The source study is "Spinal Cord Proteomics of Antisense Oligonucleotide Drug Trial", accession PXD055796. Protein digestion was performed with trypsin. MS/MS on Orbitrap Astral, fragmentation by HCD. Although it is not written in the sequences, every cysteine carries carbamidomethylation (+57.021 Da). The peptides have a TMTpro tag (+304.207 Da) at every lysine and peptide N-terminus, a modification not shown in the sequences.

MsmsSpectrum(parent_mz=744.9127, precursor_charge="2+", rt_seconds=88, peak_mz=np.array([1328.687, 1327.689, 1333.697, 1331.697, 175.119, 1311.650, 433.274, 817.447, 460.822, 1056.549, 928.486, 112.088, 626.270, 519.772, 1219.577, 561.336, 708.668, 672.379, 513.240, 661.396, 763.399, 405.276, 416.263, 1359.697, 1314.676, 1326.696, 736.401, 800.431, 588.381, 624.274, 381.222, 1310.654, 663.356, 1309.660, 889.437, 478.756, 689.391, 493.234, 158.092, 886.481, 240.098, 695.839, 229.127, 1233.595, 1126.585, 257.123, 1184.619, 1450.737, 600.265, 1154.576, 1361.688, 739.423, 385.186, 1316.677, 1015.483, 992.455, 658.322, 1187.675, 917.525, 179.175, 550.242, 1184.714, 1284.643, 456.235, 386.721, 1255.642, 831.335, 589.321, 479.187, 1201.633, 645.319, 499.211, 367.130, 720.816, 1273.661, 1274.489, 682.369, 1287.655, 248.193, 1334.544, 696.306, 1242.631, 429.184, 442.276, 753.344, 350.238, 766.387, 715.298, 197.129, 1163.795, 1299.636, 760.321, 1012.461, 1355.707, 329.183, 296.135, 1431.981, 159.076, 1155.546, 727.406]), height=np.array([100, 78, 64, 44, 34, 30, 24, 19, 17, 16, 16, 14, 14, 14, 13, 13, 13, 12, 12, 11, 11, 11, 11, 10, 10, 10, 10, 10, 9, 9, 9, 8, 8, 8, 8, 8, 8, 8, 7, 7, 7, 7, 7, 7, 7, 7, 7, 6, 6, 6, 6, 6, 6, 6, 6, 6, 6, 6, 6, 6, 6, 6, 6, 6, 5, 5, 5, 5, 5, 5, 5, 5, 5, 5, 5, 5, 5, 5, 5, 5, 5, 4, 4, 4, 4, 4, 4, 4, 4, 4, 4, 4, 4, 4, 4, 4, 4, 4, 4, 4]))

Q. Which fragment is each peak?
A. 112.088 is R-17 immonium, 158.092 is y1-17, 175.119 is y1, 385.186 is internal QQQ, 405.276 is a1, 416.263 is y3, 433.274 is b1, 456.235 is y7-17(2+), 513.240 is internal QQQQ, 561.336 is b2, 661.396 is a3, 672.379 is y5, 689.391 is b3, 736.401 is parent-17(2+), 800.431 is y6, 817.447 is b4, 928.486 is y7, 1056.549 is y8, 1184.619 is b7-17, 1201.633 is b7

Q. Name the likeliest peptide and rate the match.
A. QQQQQQQLR, 99%

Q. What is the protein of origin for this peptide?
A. Mitochondrial import inner membrane translocase subunit Tim10 B (TIMM10B, Q9Y5J6), residues 4 to 12; the same sequence is also encoded elsewhere (other genes: 1).